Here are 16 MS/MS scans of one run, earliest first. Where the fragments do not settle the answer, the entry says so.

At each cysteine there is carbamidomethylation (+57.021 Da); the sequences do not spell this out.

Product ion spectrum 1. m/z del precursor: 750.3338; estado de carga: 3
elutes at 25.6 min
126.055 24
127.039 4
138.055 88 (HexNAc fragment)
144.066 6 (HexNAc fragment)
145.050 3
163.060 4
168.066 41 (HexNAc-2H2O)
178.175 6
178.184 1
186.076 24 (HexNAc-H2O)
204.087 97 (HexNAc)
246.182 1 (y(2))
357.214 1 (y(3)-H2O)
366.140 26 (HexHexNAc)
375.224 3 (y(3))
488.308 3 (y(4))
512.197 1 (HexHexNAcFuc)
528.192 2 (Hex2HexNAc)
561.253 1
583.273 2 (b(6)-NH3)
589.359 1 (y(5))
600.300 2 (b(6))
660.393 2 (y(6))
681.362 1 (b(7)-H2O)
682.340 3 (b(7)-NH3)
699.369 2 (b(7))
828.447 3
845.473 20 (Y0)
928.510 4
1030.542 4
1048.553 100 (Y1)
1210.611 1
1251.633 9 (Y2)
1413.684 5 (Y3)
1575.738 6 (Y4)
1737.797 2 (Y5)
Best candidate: AN[+1403.5073]ATIEVK
Posterior probability: 90%

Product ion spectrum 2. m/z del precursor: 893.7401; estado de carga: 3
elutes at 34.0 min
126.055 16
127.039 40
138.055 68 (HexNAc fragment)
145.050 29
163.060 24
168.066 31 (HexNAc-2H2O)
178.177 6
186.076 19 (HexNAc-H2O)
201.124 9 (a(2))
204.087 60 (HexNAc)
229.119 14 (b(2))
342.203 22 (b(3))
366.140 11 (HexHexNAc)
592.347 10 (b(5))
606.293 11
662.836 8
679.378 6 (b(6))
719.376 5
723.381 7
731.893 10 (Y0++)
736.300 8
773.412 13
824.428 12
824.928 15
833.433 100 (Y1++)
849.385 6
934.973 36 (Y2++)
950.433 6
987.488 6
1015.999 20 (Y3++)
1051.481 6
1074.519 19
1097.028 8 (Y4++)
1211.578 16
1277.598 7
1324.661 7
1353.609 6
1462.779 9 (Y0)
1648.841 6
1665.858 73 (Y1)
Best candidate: DIILHSTGHN[+1216.4229]ISR
Posterior probability: 90%

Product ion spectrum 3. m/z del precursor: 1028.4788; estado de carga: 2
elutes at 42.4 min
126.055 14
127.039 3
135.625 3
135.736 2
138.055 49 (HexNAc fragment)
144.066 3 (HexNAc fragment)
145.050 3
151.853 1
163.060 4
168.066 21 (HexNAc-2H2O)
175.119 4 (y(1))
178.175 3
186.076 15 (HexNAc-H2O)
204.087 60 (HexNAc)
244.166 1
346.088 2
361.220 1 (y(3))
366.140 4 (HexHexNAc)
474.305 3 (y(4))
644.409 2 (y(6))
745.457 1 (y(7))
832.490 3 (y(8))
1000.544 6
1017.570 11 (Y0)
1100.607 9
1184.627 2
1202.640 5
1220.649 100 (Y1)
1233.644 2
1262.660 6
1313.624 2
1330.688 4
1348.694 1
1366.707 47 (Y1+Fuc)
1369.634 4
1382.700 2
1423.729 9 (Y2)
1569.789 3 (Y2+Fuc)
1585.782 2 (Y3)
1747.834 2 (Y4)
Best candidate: AN[+1038.3751]STGILSVR
Posterior probability: 90%

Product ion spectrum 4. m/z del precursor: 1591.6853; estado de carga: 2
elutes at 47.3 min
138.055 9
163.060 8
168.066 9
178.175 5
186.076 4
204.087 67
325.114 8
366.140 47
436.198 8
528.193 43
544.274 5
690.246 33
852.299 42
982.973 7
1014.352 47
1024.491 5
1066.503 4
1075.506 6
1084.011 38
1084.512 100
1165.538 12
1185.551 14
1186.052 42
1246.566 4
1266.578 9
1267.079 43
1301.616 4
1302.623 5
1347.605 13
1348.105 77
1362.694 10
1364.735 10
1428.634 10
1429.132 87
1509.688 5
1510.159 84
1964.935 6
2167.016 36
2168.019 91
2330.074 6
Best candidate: none found

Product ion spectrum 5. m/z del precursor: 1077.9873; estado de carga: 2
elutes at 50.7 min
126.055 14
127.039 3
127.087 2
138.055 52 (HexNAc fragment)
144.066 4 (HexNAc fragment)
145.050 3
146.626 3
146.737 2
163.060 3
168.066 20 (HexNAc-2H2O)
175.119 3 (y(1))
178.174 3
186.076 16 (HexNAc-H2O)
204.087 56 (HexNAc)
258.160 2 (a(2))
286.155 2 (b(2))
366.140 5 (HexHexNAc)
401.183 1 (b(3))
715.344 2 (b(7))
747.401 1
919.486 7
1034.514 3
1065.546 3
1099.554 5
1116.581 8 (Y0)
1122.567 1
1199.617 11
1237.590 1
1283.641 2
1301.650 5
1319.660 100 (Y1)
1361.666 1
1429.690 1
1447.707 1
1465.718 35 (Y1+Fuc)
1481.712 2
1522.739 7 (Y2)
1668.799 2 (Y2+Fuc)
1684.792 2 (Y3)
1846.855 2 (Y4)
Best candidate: VWDTAAALN[+1038.3751]R
Posterior probability: 90%

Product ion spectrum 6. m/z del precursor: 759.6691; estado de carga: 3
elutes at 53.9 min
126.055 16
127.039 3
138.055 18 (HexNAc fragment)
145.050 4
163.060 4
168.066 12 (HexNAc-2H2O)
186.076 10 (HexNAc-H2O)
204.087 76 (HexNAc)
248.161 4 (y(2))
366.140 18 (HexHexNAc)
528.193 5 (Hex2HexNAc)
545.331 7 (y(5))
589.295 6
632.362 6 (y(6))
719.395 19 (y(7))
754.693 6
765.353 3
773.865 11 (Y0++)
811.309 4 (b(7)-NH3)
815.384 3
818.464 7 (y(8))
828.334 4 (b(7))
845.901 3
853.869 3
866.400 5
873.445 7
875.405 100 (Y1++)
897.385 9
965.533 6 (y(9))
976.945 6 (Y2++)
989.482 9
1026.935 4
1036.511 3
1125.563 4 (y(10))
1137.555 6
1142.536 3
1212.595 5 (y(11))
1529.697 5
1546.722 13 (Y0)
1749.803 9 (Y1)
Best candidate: GN[+730.2644]YSCFVSSPSITK
Posterior probability: 90%

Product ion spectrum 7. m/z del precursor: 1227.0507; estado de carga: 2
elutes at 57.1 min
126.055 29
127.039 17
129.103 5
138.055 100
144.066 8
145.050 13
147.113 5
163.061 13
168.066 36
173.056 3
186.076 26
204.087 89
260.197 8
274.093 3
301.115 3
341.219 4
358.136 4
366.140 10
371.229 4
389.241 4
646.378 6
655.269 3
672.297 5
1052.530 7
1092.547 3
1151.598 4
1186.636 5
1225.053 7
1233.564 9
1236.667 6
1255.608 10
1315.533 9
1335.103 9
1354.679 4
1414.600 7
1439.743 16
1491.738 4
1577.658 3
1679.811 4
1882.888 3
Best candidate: no reliable match

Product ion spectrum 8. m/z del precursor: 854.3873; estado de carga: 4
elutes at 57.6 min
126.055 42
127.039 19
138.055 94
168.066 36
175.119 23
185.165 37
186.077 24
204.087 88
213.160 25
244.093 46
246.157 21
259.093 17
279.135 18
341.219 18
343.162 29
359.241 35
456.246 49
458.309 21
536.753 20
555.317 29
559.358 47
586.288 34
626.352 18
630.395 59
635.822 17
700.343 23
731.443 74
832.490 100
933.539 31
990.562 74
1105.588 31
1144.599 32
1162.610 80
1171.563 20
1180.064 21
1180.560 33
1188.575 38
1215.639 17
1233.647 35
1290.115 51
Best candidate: not identified

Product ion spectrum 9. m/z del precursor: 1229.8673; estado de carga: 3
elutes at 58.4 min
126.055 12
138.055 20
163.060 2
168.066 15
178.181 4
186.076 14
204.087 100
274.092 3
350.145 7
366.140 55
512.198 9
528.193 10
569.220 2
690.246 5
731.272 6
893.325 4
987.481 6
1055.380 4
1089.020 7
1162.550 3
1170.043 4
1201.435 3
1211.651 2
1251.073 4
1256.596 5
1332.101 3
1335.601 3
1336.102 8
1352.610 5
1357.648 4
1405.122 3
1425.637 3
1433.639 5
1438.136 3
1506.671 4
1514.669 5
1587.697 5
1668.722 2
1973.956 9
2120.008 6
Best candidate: no peptide assigned

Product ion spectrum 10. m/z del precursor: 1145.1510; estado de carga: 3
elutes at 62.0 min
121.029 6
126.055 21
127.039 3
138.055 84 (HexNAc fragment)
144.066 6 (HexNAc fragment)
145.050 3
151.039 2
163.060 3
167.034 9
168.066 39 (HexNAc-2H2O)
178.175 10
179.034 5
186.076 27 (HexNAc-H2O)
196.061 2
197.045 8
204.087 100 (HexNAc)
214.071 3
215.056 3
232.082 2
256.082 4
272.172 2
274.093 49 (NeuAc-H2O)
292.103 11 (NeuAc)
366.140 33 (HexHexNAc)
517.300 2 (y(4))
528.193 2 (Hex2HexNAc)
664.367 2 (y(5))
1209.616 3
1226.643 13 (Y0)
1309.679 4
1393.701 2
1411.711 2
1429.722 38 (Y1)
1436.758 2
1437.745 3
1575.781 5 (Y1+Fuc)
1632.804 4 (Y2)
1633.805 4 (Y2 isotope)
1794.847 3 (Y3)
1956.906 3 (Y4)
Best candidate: FINSTFLEQK carrying about 2206 Da of N-glycan of unsettled composition, taking the precursor as the M+1 isotope peak
Posterior probability: 90%

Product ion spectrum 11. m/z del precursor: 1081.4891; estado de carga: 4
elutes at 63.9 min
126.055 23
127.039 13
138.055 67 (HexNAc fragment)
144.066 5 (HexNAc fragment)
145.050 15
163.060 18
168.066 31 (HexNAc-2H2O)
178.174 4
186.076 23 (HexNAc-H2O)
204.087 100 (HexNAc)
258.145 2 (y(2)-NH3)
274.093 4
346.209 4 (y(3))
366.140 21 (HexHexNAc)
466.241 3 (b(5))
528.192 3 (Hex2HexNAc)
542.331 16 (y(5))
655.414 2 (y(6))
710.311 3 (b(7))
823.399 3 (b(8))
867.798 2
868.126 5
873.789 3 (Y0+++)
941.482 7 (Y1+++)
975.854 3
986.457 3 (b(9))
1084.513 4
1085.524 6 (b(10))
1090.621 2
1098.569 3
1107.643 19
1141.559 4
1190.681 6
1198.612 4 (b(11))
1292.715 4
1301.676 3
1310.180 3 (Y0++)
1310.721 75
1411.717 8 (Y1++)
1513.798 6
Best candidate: GSALHEDIYVLHDN[+1702.5813]GTLEIPVAQK isolated at M+1
Posterior probability: 90%

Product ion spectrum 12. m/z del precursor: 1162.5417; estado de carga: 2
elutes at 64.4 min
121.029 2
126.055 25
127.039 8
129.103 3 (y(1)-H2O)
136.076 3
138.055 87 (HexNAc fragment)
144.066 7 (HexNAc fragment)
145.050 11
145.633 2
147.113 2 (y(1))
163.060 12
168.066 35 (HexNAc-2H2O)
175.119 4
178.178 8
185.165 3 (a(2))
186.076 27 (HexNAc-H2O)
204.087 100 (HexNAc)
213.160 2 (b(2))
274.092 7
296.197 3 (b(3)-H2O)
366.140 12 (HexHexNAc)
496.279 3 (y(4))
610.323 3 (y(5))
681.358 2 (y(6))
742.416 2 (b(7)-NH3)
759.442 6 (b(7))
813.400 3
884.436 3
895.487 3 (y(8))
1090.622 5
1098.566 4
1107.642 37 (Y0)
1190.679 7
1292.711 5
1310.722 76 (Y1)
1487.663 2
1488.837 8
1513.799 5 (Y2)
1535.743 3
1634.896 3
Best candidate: VLTLANFTTK, glycosylated (about 1216 Da of glycan, composition uncertain)
Posterior probability: 90%

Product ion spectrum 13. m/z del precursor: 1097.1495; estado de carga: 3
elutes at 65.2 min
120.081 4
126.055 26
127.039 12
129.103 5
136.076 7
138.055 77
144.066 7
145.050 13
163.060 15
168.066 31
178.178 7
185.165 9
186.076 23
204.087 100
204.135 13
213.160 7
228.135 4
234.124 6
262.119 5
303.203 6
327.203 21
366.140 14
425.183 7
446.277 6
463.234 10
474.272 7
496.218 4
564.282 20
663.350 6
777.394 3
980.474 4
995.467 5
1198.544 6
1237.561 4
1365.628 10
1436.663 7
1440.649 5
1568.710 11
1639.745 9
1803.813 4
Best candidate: none found

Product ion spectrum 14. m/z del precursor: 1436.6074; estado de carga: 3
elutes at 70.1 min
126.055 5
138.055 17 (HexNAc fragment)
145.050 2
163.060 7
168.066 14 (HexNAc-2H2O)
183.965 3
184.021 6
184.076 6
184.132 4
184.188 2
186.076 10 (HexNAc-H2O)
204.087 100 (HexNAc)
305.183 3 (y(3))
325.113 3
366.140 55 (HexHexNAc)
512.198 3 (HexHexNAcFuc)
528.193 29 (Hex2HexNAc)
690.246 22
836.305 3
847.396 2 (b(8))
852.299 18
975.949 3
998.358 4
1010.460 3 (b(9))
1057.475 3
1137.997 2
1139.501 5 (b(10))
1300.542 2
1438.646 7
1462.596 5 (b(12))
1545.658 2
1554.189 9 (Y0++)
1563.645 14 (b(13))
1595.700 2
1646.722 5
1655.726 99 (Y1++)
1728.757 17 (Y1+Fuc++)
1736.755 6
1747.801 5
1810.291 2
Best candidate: LQAQDSGFYECYTPSTDTQYLGN[+1200.4280]YSAK
Posterior probability: 90%

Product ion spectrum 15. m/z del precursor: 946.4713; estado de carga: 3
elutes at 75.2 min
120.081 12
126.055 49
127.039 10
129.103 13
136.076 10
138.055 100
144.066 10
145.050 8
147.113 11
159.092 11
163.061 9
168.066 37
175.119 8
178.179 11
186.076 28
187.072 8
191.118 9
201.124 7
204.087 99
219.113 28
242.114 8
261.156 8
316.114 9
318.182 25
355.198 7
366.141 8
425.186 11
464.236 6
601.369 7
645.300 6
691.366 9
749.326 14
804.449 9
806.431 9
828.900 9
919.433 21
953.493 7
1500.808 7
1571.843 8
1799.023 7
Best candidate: none found

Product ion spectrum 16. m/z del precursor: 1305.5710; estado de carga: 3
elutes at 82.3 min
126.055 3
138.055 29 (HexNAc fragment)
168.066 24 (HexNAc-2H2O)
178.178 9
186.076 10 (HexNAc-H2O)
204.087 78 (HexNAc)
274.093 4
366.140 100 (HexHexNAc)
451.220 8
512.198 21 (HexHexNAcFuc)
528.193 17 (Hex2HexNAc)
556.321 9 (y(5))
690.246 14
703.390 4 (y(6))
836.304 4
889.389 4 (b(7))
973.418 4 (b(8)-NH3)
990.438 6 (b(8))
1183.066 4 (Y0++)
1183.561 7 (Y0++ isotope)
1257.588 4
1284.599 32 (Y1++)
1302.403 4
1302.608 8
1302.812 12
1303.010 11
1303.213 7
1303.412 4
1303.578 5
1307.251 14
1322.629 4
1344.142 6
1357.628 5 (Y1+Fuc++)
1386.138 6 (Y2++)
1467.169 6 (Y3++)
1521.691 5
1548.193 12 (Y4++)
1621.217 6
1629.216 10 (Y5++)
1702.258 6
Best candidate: NNMEITWTPMNATSAFGPNLR plus an N-glycan near 1550 Da; its composition is open
Posterior probability: 90%

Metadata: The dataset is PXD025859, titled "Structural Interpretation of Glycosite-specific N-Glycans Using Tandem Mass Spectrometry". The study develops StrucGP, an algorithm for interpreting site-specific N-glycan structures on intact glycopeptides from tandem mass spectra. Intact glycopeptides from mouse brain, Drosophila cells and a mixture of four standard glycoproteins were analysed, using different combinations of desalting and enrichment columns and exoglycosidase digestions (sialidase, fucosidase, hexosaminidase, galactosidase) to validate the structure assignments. Experimental condition: organism: Mus musculus; material: brain; treatment: hexosaminidase. Protease: trypsin. Instrument: Orbitrap Fusion Lumos (fragmentation by HCD).